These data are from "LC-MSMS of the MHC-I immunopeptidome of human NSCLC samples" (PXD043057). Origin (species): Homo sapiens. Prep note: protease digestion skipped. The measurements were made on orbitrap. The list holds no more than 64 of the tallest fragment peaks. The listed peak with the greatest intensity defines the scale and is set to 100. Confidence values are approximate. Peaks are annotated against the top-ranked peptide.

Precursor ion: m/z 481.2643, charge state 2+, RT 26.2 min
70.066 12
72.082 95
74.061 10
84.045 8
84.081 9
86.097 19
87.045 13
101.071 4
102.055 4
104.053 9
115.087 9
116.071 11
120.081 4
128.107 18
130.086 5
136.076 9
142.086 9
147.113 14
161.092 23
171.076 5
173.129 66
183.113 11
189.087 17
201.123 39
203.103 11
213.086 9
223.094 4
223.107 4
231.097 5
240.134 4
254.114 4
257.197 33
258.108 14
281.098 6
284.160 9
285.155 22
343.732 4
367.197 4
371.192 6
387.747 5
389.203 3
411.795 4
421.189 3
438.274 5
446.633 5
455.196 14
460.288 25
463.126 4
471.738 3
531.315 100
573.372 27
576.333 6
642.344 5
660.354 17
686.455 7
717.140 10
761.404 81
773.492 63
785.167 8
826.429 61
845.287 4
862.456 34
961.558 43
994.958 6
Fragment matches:
mz,ion
147.113,y1
531.315,y5
660.354,y6
761.404,y7
862.456,y8
201.123,b2
130.086,y1-NH3
642.344,y6-H2O
183.113,b2-H2O
284.160,b3-H2O
173.129,a2
203.103,int TT
213.086,int TE-H2O
231.097,int TE
70.066,Imm-P
72.082,Imm-V
74.061,Imm-T
84.045,Imm-E-H2O
84.081,Imm-K-NH3
86.097,Imm-L/I
102.055,Imm-E
Top hit: VTTEPSSLK [near certain, 99%]
Chemical formula: C41H72N10O16
Monoisotopic mass: 960.5128 Da
Error: +1.3 ppm
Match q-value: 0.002
Protein's organism: Homo sapiens